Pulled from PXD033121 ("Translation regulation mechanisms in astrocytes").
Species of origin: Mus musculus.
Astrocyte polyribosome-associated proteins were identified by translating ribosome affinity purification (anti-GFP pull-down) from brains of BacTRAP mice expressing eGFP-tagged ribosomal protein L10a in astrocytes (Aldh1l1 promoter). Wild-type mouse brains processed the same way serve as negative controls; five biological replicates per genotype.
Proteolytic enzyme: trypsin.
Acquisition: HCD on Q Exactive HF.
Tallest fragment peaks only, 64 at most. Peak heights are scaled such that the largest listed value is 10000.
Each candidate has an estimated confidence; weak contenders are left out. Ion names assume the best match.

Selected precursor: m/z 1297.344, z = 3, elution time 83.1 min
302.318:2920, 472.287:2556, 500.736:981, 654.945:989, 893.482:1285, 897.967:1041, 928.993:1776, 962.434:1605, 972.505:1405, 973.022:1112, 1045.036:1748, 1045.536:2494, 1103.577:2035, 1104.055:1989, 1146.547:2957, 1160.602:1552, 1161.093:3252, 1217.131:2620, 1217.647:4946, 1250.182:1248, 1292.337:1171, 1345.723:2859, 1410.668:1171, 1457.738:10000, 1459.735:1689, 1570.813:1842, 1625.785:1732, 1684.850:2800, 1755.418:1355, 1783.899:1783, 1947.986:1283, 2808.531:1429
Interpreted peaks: 472.287 -> y4; 962.434 -> y8; 1146.547 -> y10 +AL; 1457.738 -> y13 +PTI; 1570.813 -> y14 +L; 1684.850 -> y15 +N; 1217.647 -> b11; 1345.723 -> b12 +Q; 893.482 -> b16^2; 928.993 -> b17^2 +A; 972.505 -> b18^2 +S; 1103.577 -> b20^2 +YV; 1160.602 -> b21^2 +N; 1217.131 -> b22^2 +L; 1045.036 -> b19-H2O^2; 1045.536 -> b19-NH3^2
Best hit: LLVVTDPRADHQPLTEASYVNLPTIALC[Carbamidomethyl]NTDSPLR (probable, 90%)
Modified residues: carbamidomethylation on C28
Molecular formula: C170H277N47O55S
Matched intensity: 64%
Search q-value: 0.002
Measured neutral mass: 3889.010 Da
Order taken from the database: L1-H11, P13-E16, Y19-V20, P23-I25, A26-L27, C28-D31, S32-R35